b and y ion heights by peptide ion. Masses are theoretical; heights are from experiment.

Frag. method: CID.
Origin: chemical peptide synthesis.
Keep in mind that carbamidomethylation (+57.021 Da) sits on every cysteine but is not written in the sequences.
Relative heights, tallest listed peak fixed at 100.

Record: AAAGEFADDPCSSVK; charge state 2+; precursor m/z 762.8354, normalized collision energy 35
214.12 : 1 <b3>
246.18 : 2 <y2>
271.14 : 1 <b4>
333.21 : 6 <y3>
396.68 : 1 <y7(2+)>
400.18 : 16 <b5>
420.25 : 8 <y4>
454.19 : 1 <y8(2+)>
489.71 : 1 <y9(2+)>
547.25 : 33 <b6>
563.25 : 6 <y10(2+)>
580.28 : 4 <y5>
618.29 : 29 <b7>
627.77 : 1 <y11(2+)>
656.28 : 16 <y12(2+)>
677.33 : 69 <y6>
691.80 : 48 <y13(2+)>
727.32 : 4 <y14(2+)>
733.32 : 30 <b8>
792.36 : 45 <y7>
848.34 : 37 <b9>
907.38 : 88 <y8>
945.39 : 1 <b10>
978.42 : 100 <y9>
1105.43 : 6 <b11>
1125.49 : 89 <y10>
1192.46 : 7 <b12>
1254.53 : 9 <y11>
1279.49 : 4 <b13>
1311.55 : 9 <y12>
1378.56 : 11 <b14>
1382.59 : 2 <y13>

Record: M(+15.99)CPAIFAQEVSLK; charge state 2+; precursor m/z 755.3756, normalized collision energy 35
260.20 : 1 <y2>
308.07 : 29 <b2>
347.23 : 7 <y3>
352.20 : 1 <y6(2+)>
405.13 : 2 <b3>
446.30 : 6 <y4>
461.26 : 1 <y8(2+)>
476.16 : 10 <b4>
553.32 : 1 <y10(2+)>
575.34 : 5 <y5>
589.25 : 27 <b5>
601.84 : 11 <y11(2+)>
681.86 : 3 <y12(2+)>
703.40 : 7 <y6>
736.32 : 11 <b6>
774.44 : 19 <y7>
807.35 : 5 <b7>
921.50 : 69 <y8>
935.41 : 2 <b8>
1034.59 : 16 <y9>
1064.45 : 3 <b9>
1105.63 : 4 <y10>
1163.52 : 8 <b10>
1202.68 : 100 <y11>
1250.55 : 2 <b11>
1362.71 : 1 <y12>
1363.64 : 3 <b12>

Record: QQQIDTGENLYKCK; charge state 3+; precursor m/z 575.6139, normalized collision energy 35
218.12 : 1 <y3(2+)>
257.12 : 2 <b2>
299.65 : 1 <y4(2+)>
307.14 : 3 <y2>
356.20 : 1 <y5(2+)>
385.18 : 1 <b3>
413.22 : 10 <y6(2+)>
435.24 : 2 <y3>
477.74 : 1 <y7(2+)>
506.25 : 12 <y8(2+)>
556.77 : 57 <y9(2+)>
598.30 : 6 <y4>
613.29 : 2 <b5>
614.29 : 100 <y10(2+)>
670.83 : 67 <y11(2+)>
709.85 : 1 <b12(2+)>
711.39 : 2 <y5>
714.34 : 1 <b6>
734.86 : 39 <y12(2+)>
771.36 : 1 <b7>
789.86 : 10 <b13(2+)>
798.89 : 2 <y13(2+)>
825.43 : 2 <y6>
900.41 : 1 <b8>
954.47 : 1 <y7>
1011.49 : 1 <y8>
1014.45 : 1 <b9>
1112.54 : 1 <y9>
1127.53 : 1 <b10>
1227.57 : 1 <y10>
1290.60 : 1 <b11>
1340.65 : 1 <y11>

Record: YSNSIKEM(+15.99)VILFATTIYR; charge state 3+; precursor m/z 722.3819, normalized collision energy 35
226.14 : 3 <y3(2+)>
251.10 : 2 <b2>
327.18 : 2 <y5(2+)>
338.18 : 24 <y2>
347.18 : 3 <b6(2+)>
365.15 : 3 <b3>
436.24 : 5 <y7(2+)>
451.27 : 33 <y3>
452.18 : 12 <b4>
485.22 : 5 <b8(2+)>
492.78 : 5 <y8(2+)>
534.76 : 15 <b9(2+)>
549.32 : 8 <y9(2+)>
552.31 : 47 <y4>
565.26 : 24 <b5>
591.30 : 52 <b10(2+)>
598.86 : 16 <y10(2+)>
647.84 : 100 <b11(2+)>
653.36 : 74 <y5>
672.37 : 17 <y11(2+)>
693.36 : 28 <b6>
736.89 : 4 <y12(2+)>
756.89 : 26 <b13(2+)>
807.42 : 45 <b14(2+)>
822.40 : 5 <b7>
857.48 : 17 <y14(2+)>
857.94 : 17 <b15(2+)>
871.47 : 87 <y7>
901.00 : 12 <y15(2+)>
914.48 : 15 <b16(2+)>
969.43 : 12 <b8>
984.55 : 51 <y8>
996.01 : 11 <b17(2+)>
1001.54 : 6 <y17(2+)>
1068.50 : 24 <b9>
1097.64 : 5 <y9>
1181.59 : 16 <b10>
1196.70 : 1 <y10>
1294.67 : 8 <b11>
1343.74 : 1 <y11>
1441.74 : 1 <b12>

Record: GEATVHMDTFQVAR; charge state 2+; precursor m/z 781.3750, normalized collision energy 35
246.16 : 1 <y2>
258.11 : 3 <b3>
345.22 : 3 <y3>
359.16 : 4 <b4>
363.67 : 1 <b7(2+)>
421.18 : 1 <b8(2+)>
458.22 : 3 <b5>
471.70 : 1 <b9(2+)>
473.28 : 7 <y4>
484.24 : 1 <y8(2+)>
545.24 : 1 <b10(2+)>
552.77 : 36 <y9(2+)>
595.28 : 19 <b6>
602.30 : 8 <y10(2+)>
609.27 : 2 <b11(2+)>
620.35 : 8 <y5>
652.82 : 7 <y11(2+)>
688.34 : 42 <y12(2+)>
694.32 : 2 <b13(2+)>
721.40 : 29 <y6>
726.32 : 18 <b7>
752.86 : 17 <y13(2+)>
836.43 : 41 <y7>
841.35 : 25 <b8>
942.40 : 3 <b9>
967.47 : 56 <y8>
1089.47 : 4 <b10>
1104.53 : 100 <y9>
1203.59 : 11 <y10>
1217.53 : 2 <b11>
1304.64 : 2 <y11>
1316.59 : 4 <b12>
1375.68 : 1 <y12>
1387.63 : 5 <b13>